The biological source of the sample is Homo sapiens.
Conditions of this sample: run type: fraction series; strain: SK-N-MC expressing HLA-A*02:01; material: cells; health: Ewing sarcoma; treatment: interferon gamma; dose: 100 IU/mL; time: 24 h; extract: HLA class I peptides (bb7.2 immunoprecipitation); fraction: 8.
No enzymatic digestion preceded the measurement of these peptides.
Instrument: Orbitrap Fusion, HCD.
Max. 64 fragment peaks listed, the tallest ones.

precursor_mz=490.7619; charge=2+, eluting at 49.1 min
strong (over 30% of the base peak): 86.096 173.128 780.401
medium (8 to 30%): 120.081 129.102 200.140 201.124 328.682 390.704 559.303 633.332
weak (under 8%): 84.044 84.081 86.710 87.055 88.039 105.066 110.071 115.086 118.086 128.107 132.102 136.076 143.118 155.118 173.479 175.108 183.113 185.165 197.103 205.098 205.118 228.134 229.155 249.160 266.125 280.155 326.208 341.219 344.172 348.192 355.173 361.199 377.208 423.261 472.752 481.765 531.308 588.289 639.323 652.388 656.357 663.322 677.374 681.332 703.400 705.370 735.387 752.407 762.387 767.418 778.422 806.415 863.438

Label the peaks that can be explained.
118.09 → y1
175.11 → y2
633.33 → y7
780.40 → y8
390.70 → y8²⁺
201.12 → b2
348.19 → b3
705.37 → b7
806.42 → b8
863.44 → b9
762.39 → y8-H2O
183.11 → b2-H2O
173.13 → a2
677.37 → a7
778.42 → a8
205.10 → internal FG
361.20 → internal FGR
86.10 → imm(L/I)
120.08 → imm(F)

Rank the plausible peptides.
SIFGRGSTGV (prob. 99%)